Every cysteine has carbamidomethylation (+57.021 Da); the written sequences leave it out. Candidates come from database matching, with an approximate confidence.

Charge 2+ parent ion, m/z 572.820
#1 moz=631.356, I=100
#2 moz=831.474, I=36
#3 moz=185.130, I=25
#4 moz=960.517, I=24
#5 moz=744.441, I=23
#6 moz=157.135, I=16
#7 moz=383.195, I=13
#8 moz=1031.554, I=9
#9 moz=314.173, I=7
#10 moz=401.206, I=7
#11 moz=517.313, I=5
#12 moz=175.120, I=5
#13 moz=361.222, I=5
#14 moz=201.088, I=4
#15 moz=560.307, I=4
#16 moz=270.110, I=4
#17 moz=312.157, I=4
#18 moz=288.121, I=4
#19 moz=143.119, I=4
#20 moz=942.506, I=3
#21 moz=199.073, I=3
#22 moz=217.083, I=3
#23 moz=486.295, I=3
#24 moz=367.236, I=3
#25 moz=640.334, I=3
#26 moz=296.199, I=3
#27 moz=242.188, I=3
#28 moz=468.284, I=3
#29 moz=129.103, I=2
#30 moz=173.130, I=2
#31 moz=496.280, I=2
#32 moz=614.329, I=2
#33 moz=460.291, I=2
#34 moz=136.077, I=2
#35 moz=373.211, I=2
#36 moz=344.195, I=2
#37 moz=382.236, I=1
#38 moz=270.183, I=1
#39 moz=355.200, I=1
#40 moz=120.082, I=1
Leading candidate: LAESIGGGVSVR
How sure: very strong, 99%
Calculated mass: 1143.6248 Da
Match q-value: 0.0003
Protein match: Flagellar motor rotation protein MotB (MotB, Q1PZJ0)
Organism: Kuenenia stuttgartiensis
Measured neutral mass: 1143.625 Da
Annotation: 157.135 -> a2, 175.120 -> y1, 185.130 -> b2, 199.073 -> ES-H2O internal, 201.088 -> AE internal, 217.083 -> ES internal, 270.110 -> AES-H2O internal, 288.121 -> AES internal, 314.173 -> b3, 344.195 -> y3-NH3, 361.222 -> y3, 373.211 -> a4, 383.195 -> b4-H2O, 401.206 -> b4, 460.291 -> y4, 496.280 -> b5-H2O, 517.313 -> y5, 614.329 -> y7-NH3, 631.356 -> y7, 744.441 -> y8, 831.474 -> y9, 942.506 -> y10-H2O, 960.517 -> y10, 1031.554 -> y11

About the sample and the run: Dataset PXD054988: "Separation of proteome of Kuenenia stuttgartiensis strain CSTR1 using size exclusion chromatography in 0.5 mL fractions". The sample was taken from Candidatus Kuenenia stuttgartensis. Experimental condition: run type: fraction series; strain: CSTR1; material: cell extract; extract: size exclusion fraction F3 (0.5 mL); fraction: F3. The protease used was trypsin. Data were collected with HCD fragmentation on Orbitrap Fusion.